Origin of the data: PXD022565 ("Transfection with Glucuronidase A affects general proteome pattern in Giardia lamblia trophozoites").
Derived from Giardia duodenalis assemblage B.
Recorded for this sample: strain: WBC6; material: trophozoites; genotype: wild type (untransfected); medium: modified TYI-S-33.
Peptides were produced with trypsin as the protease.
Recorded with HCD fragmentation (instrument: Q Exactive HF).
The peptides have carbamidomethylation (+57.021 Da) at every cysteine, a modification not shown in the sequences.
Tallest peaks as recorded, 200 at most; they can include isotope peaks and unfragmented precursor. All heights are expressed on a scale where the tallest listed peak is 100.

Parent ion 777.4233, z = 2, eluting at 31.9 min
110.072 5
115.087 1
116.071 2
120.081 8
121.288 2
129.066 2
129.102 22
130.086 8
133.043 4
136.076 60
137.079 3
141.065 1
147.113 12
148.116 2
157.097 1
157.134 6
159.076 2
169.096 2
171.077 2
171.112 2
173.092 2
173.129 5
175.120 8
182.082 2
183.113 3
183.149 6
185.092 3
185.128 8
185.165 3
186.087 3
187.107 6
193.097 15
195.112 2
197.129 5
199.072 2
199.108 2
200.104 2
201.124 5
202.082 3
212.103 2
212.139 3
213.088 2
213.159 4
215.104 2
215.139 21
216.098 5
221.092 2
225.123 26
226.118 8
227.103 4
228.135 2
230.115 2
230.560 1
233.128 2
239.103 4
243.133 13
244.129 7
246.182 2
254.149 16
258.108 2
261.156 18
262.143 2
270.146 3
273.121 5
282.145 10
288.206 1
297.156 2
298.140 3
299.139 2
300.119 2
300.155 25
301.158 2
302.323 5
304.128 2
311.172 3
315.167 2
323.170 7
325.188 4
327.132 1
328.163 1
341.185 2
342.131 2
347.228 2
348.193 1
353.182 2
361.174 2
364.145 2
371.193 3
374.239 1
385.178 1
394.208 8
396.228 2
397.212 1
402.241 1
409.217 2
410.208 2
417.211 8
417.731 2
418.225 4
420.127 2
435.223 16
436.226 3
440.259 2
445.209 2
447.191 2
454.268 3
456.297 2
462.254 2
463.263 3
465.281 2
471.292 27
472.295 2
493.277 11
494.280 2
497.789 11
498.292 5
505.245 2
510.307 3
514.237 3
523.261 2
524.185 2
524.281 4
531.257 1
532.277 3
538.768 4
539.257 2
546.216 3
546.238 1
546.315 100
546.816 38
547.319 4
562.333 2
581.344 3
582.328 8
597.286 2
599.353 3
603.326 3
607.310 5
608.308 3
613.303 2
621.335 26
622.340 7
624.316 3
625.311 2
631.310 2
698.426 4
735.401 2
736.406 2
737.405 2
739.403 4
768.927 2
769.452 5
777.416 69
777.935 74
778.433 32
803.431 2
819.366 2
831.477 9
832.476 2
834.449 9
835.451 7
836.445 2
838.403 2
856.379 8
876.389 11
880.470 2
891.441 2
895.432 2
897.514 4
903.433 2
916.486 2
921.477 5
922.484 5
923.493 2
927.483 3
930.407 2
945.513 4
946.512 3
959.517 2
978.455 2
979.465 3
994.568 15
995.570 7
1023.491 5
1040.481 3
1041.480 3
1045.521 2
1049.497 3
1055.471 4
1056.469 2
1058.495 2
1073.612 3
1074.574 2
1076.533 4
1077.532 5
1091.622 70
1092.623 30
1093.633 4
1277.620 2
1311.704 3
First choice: ELGYPPQAVQPINK [0.99]
PTMs: none; Elemental formula: C71H112N18O21; Share of listed intensity explained: 57%; Bond coverage: 12 of 13; From protein: Flagella associated protein (QR46_4140, A0A132NPD3); Position in protein: 440-453; Taxon: Giardia duodenalis; Precursor neutral mass: 1552.832 Da
Fragment assignments:
546.315: y10^2+
1091.622: y10
777.416: precursor^2+
136.076: Y immonium
546.816: y10^2+ isotope
1092.623: y10 isotope
471.292: y4
621.335: int PPQAVQ
225.123: b2-H2O
300.155: b3
129.102: y1-H2O
215.139: a2
261.156: y2
994.568: y9
193.097: int GY-CO
243.133: b2
147.113: y1
497.789: y9^2+
493.277: int PPQAV
282.145: b3-H2O
130.086: y1-NH3
394.208: int PPQA
582.328: y5-NH3
226.118: int PQ
244.129: y2-NH3
323.170: int PPQ
995.570: y9 isotope
622.340: int PPQAVQ isotope
769.452: y7
498.292: y9^2+ isotope
897.514: y8
547.319: y10^2+ 2nd isotope
524.281: int PQAVQ
325.188: int VQP
698.426: y6
1093.633: y10 2nd isotope
599.353: y5
137.079: Y immonium isotope
1311.704: y12
454.268: y4-NH3
445.209: b4-H2O
195.112: int PP
494.280: int PPQAV isotope
472.295: y4 isotope
148.116: y1 isotope
200.104: int QA
301.158: b3 isotope
228.135: int VQ
221.092: int GY
171.112: int LG
297.156: int PQA
838.403: b8-H2O
374.239: y3